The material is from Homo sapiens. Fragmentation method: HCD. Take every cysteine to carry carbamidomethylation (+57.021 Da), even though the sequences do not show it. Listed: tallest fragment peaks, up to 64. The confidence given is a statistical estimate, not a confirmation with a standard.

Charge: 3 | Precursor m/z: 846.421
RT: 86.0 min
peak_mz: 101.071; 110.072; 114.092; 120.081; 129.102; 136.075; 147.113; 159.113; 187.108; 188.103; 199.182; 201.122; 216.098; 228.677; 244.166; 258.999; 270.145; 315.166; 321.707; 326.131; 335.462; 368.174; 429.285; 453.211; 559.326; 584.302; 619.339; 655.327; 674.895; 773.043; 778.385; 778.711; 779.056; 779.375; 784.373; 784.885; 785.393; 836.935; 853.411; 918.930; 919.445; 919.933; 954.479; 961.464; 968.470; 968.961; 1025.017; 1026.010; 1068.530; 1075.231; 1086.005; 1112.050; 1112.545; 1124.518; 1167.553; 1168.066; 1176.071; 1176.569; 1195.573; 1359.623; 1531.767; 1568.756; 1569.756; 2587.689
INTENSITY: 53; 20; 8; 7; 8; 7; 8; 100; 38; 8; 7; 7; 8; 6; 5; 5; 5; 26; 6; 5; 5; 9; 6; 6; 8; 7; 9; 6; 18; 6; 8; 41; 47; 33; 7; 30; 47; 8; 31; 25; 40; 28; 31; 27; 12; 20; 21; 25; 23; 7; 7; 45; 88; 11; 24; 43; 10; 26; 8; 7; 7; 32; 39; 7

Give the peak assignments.
147.113 -> y1 | 559.326 -> y4 | 961.464 -> y8 | 1124.518 -> y9 | 1195.573 -> y10 | 1568.756 -> y13 | 784.885 -> y13++ | 853.411 -> y14++ | 918.930 -> y15++ | 968.470 -> y16++ | 1025.017 -> y17++ | 1068.530 -> y18++ | 1112.050 -> y19++ | 1176.071 -> y20++ | 187.108 -> b2 | 315.166 -> b3 | 129.102 -> y1-H2O | 1167.553 -> y20-NH3++ | 584.302 -> b6-H2O | 159.113 -> a2 | 368.174 -> internal VMH | 101.071 -> Imm-Q | 110.072 -> Imm-H | 136.075 -> Imm-Y | 785.393 -> y13++ M+1 | 1112.545 -> y19++ M+1 | 1176.569 -> y20++ M+1 | 1569.756 -> y13 M+1

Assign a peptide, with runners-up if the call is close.
SVQSSLVMHPIYAYGSEEQRQK
Estimated confidence: 0.99

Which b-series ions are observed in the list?
b2 and b3.

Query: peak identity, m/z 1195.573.
The ion y10 gives the peak at m/z 1195.573; it corresponds to the last 10 residues (AYGSEEQRQK), charge 1+.

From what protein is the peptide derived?
Glutaryl-CoA dehydrogenase, mitochondrial (GCDH, Q92947), residues 142 to 163.